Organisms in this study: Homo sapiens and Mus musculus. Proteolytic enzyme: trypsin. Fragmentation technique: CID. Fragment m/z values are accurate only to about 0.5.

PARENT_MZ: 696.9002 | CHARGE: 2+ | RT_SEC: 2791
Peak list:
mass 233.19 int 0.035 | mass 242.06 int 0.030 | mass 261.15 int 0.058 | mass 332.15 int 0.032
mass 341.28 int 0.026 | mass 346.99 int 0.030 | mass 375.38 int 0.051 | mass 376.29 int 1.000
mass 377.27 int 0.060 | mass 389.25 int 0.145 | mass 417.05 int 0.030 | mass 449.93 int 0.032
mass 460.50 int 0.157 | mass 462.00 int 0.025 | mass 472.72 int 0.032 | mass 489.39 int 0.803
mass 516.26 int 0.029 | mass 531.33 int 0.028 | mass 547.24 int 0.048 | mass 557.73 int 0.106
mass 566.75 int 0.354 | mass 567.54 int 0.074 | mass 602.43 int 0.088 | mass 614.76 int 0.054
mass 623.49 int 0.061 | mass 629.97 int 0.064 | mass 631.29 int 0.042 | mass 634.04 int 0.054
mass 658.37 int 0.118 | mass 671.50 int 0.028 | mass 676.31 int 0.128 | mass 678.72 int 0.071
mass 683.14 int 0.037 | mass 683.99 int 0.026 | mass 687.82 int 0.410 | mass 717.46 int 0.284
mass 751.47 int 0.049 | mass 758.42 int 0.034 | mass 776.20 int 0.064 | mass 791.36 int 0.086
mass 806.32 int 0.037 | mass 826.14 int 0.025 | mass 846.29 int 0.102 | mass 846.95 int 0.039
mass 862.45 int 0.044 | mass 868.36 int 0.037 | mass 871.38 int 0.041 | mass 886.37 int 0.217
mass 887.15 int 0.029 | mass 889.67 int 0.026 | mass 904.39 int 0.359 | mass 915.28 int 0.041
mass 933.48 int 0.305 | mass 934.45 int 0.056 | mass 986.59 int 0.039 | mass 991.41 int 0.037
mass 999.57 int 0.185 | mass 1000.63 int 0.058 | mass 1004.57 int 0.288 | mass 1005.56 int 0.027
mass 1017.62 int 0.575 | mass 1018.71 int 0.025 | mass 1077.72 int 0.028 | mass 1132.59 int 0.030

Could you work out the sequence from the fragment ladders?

The precursor ion (m/z 696.9002, charge 2+) has a neutral mass of 1391.786 Da.

From the C-terminus, the y series, with water plus one proton (19.018) as its origin:
y1 376.29: +357.27 = K(+229.16)
y2 489.39: +113.10 = L/I
y3 602.43: +113.04 = L/I
y4 717.46: +115.03 = D
y6 933.48: +216.02 = maybe D + T, or E + S; order not shown
y7 1004.57: +71.09 = A
y8 1132.59: +128.02 = Q
Difference between MH+ and the last y ion: 260.20 = maybe E + M, or F + L/I, or L/I + M(+15.99), or P + Y; order not shown

b ladder from the N-terminus, baseline proton = 1.007:
b2 261.15: +260.14 = maybe E + M, or F + L/I, or L/I + M(+15.99), or P + Y; order not shown
b3 389.25: +128.10 = Q
b5 547.24: +157.99 = maybe A + S, or G + T; order not shown
b6 676.31: +129.07 = E
b7 791.36: +115.05 = D
b8 904.39: +113.03 = L/I
b9 1017.62: +113.23 = L/I
Difference between MH+ less water and the last b ion: 357.16 = K(+229.16)

Joining the ladders at b 547.24 and y 933.48: 86.92 = S

The steps fix {260.14}QASEDLLK[TMT6plex], where a mass stands for residues that they leave open. L is written for L/I.

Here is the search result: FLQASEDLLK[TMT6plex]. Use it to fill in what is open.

260.14 Da is FL, whose residues add up to 260.152.
Calculated mass 1391.786 Da; observed 1391.786 Da.

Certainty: confident, 99%
What each peak is:
376.29 → y1
489.39 → y2
1017.62 → b9
687.82 → precursor-H2O^2
904.39 → b8
566.75 → y8^2
933.48 → y6
1004.57 → y7
717.46 → y4
886.37 → b8-H2O
999.57 → b9-H2O
389.25 → b3
676.31 → b6
658.37 → b6-H2O
557.73 → y8-H2O^2
602.43 → y3
791.36 → b7
623.49 → y9^2
377.27 → y1+i
261.15 → b2
934.45 → y6+i
547.24 → b5
986.59 → y7-H2O
233.19 → a2
1132.59 → y8
1005.56 → y7+i
1018.71 → b9+i